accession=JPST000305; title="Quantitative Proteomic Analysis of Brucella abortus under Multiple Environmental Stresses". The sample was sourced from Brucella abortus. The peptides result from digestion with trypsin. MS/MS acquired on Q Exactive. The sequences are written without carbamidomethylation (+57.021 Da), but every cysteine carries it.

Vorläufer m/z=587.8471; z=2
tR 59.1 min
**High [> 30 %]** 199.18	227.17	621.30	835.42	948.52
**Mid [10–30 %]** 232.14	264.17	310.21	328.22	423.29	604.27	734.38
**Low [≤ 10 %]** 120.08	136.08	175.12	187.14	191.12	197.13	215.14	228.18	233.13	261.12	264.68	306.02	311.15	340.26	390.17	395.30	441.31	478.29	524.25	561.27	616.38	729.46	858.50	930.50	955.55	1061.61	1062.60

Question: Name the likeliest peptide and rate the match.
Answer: ILLTLPYEGR
Probability: 0.99

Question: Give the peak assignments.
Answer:
136.08	immonium Y
175.12	y1
187.14	internal LT-CO
197.13	internal LT-H2O
199.18	a2
215.14	internal LT
227.17	b2
232.14	y2
233.13	internal PY-CO
261.12	internal PY
310.21	internal LLT-H2O
311.15	y5^2+
328.22	internal LLT
340.26	b3
390.17	internal PYE
423.29	b4-H2O
441.31	b4
524.25	y4
604.27	y5-NH3
621.30	y5
734.38	y6
835.42	y7
930.50	y8-H2O
948.52	y8
1061.61	y9

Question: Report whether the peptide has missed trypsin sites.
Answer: There are none.

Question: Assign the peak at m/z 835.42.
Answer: m/z: 835.42 | Ion: y7 | Description: the last 7 residues (TLPYEGR), charge 1+

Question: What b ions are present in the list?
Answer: b2, b3 and b4.

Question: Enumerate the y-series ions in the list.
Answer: y1, y2, y4, y5, y6, y7, y8 and y9.